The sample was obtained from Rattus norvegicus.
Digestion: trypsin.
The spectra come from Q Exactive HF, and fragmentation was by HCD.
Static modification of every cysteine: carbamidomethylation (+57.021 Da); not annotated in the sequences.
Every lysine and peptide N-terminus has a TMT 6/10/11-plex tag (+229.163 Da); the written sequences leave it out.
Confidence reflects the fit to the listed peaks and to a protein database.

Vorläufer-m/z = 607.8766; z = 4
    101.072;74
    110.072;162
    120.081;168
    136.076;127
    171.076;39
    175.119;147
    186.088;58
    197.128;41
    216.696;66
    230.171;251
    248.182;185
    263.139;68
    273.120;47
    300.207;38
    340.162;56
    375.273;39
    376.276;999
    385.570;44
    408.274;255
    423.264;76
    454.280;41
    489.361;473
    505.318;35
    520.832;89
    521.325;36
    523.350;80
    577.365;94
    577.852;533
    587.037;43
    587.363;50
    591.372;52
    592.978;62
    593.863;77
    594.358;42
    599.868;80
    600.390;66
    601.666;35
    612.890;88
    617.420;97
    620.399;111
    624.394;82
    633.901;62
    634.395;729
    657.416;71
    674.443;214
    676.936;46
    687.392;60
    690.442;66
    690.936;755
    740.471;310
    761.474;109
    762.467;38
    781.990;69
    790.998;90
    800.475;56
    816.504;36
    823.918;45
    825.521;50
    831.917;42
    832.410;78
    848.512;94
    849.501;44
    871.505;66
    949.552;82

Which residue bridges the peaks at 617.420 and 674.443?
The observed gap, 57.023, agrees with the residue mass of glycine (G), 57.021.

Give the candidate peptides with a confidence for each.
DLKPQNILVTSSGQIK (99%)

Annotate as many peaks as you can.
101.072 = Q immonium, 186.088 = internal-GQ, 230.171 = intact tag, 273.120 = internal-SGQ, 340.162 = internal-PQN, 376.276 = y1, 408.274 = b3 2+, 489.361 = y2, 520.832 = b5 2+, 577.852 = b6 2+, 600.390 = y3-NH3, 617.420 = y3, 634.395 = b7 2+, 657.416 = y4-NH3, 674.443 = y4, 690.936 = b8 2+, 740.471 = b9 2+, 761.474 = y5, 781.990 = b10-H2O 2+, 790.998 = b10 2+, 848.512 = y6, 949.552 = y7

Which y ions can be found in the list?
y1, y2, y3, y4, y5, y6 and y7.

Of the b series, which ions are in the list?
b3, b5, b6, b7, b8, b9 and b10.

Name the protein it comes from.
cyclin-dependent kinase (Cdk6, A6K295), residues 145 to 160.

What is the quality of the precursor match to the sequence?
theoretical_mz=607.8740; error=+4.3 ppm.